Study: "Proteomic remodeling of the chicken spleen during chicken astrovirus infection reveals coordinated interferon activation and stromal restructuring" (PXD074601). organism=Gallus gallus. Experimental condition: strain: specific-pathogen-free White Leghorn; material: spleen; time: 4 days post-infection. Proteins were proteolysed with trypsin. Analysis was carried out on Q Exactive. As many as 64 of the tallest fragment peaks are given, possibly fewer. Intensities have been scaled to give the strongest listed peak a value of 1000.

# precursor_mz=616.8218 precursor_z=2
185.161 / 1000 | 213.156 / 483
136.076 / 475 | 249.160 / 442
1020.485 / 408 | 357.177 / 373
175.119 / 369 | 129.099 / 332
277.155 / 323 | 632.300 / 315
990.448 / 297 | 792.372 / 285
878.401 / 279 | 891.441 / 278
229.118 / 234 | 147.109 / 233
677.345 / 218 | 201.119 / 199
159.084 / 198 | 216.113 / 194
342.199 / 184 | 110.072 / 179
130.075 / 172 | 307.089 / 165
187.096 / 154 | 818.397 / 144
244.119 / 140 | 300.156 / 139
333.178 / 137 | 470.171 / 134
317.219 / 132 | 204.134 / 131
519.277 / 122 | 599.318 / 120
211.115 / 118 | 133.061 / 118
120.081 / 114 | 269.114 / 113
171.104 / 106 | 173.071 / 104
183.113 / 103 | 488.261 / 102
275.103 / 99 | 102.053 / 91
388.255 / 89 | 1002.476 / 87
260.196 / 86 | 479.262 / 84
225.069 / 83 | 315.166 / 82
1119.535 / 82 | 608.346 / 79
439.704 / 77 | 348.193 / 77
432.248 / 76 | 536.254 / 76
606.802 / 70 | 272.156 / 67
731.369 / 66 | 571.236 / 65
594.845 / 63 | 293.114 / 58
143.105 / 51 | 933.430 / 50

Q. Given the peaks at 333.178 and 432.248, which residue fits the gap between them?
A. Observed difference: 99.070. Matching residue: valine (V). Residue mass: 99.068.

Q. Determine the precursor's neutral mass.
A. Neutral mass = 2 × (m/z − 1.00728) = 1231.629 Da.

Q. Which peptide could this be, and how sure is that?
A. IVEVN[Deamidated]GTSVEGK (prob. 99%)

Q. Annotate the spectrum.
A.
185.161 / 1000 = a2 | 213.156 / 483 = b2
136.076 / 475 = ? | 249.160 / 442 = ?
1020.485 / 408 = y10 | 357.177 / 373 = ?
175.119 / 369 = ? | 129.099 / 332 = ?
277.155 / 323 = ? | 632.300 / 315 = ?
990.448 / 297 = ? | 792.372 / 285 = y8
878.401 / 279 = ? | 891.441 / 278 = y9
229.118 / 234 = ? | 147.109 / 233 = ?
677.345 / 218 = y7 | 201.119 / 199 = ?
159.084 / 198 = ? | 216.113 / 194 = ?
342.199 / 184 = b3 | 110.072 / 179 = ?
130.075 / 172 = ? | 307.089 / 165 = ?
187.096 / 154 = ? | 818.397 / 144 = ?
244.119 / 140 = ? | 300.156 / 139 = ?
333.178 / 137 = y3 | 470.171 / 134 = ?
317.219 / 132 = ? | 204.134 / 131 = y2
519.277 / 122 = y5 | 599.318 / 120 = ?
211.115 / 118 = ? | 133.061 / 118 = ?
120.081 / 114 = ? | 269.114 / 113 = ?
171.104 / 106 = ? | 173.071 / 104 = ?
183.113 / 103 = ? | 488.261 / 102 = ?
275.103 / 99 = ? | 102.053 / 91 = ?
388.255 / 89 = ? | 1002.476 / 87 = y10-H2O
260.196 / 86 = ? | 479.262 / 84 = ?
225.069 / 83 = ? | 315.166 / 82 = y3-H2O
1119.535 / 82 = ? | 608.346 / 79 = ?
439.704 / 77 = ? | 348.193 / 77 = ?
432.248 / 76 = y4 | 536.254 / 76 = ?
606.802 / 70 = ? | 272.156 / 67 = ?
731.369 / 66 = ? | 571.236 / 65 = ?
594.845 / 63 = ? | 293.114 / 58 = ?
143.105 / 51 = ? | 933.430 / 50 = ?

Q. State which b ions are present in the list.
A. b2 and b3.